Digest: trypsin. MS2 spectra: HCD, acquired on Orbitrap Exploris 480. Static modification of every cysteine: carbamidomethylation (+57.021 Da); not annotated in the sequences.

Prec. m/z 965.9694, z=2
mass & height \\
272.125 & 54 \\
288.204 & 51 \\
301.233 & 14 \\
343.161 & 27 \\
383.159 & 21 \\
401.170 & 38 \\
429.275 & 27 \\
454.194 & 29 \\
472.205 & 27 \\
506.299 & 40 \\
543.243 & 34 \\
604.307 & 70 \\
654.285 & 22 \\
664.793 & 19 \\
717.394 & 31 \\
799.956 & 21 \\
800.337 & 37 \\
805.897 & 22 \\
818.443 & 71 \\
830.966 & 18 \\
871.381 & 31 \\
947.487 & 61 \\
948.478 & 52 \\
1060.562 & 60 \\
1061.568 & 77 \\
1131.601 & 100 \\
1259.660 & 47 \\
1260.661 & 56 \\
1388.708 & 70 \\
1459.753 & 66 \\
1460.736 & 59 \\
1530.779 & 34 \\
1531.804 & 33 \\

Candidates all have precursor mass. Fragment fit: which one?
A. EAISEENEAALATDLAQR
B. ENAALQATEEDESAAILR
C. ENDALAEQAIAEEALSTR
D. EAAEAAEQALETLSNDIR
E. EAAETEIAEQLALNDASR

Answer: D
Ion matches (b and y): 0 for A, 1 for B, 4 for C, 17 for D and 3 for E.

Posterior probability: 99%
Annotated peaks:
b3	272.125
y2	288.204
int(NDI)	343.161
b4-H2O	383.159
b4	401.170
b5-H2O	454.194
b5	472.205
b6	543.243
y5	604.307
b7-H2O	654.285
y6	717.394
b8	800.337
y7	818.443
b9	871.381
y8	947.487
y9	1060.562
y9 M+1	1061.568
y10	1131.601
y11	1259.660
y11 M+1	1260.661
y12	1388.708
y13	1459.753
y14	1530.779